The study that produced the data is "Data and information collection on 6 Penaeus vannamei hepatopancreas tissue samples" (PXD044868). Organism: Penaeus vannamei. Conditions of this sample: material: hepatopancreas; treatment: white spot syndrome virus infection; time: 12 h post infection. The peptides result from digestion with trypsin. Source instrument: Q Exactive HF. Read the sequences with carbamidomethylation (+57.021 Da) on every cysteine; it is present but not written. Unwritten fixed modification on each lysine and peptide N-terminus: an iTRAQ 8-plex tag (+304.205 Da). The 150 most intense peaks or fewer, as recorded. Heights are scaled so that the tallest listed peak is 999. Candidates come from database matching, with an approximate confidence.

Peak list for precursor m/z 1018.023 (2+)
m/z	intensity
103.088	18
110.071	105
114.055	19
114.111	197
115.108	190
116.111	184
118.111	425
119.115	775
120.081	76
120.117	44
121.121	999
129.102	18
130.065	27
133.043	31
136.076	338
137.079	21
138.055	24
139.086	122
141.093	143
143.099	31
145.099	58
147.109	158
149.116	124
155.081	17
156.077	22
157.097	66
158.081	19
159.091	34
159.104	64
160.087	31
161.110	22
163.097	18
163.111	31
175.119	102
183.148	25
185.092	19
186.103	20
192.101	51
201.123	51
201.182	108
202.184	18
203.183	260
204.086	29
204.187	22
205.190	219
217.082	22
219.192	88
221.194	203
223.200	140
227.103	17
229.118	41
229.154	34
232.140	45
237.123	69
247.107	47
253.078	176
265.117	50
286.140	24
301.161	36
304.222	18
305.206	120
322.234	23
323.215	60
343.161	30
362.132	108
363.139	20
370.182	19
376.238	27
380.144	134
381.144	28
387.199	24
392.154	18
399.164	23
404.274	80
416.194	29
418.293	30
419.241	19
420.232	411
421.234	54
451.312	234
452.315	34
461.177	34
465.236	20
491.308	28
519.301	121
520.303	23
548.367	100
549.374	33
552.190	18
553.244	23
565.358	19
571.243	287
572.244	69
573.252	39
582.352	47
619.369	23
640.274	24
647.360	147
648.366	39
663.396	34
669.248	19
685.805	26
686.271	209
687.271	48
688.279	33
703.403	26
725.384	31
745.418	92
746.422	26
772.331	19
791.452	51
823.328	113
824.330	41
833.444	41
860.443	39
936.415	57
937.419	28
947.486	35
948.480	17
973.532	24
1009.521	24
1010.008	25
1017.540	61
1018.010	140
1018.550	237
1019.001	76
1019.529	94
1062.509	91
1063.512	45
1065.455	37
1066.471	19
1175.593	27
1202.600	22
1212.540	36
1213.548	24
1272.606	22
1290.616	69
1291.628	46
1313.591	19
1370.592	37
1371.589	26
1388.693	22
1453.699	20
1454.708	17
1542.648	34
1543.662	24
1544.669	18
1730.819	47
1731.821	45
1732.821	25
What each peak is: 451.312 y1, 582.352 y2, 745.418 y3, 860.443 y4, 973.532 y5, 1202.600 y7, 1388.693 y8, 420.232 b1, 519.301 b2, 647.360 b3, 833.444 b4, 947.486 b5, 1062.509 b6, 1175.593 b7, 1290.616 b8, 1453.699 b9, 1272.606 b8-H2O, 491.308 a2, 619.369 a3, 1009.521 precursor-NH3++, 343.161 internal-NDI, 136.076 immonium Y, 159.091 immonium W, 114.111 tag reporter, 115.108 tag reporter, 116.111 tag reporter, 118.111 tag reporter, 119.115 tag reporter, 120.117 tag reporter, 121.121 tag reporter, 137.079 immonium Y M+1, 421.234 b1 M+1, 452.315 y1 M+1, 520.303 b2 M+1, 648.366 b3 M+1, 746.422 y3 M+1, 1063.512 b6 M+1, 1291.628 b8 M+1, 1454.708 b9 M+1
Call: DVQWNDIDYMK - confident, 99%
Modified residues: only the fixed ones
Elemental formula: C77[13C]14H139N21[15N]2O27S
Calculated mass: 2034.0342 Da
Intensity explained: 44%
Source protein: Putative lysosomal alpha-glucosidase-like (C7M84_015580, A0A423SQ98)
Location: 73-83
Taxon: Penaeus vannamei
Precursor neutral mass: 2034.031 Da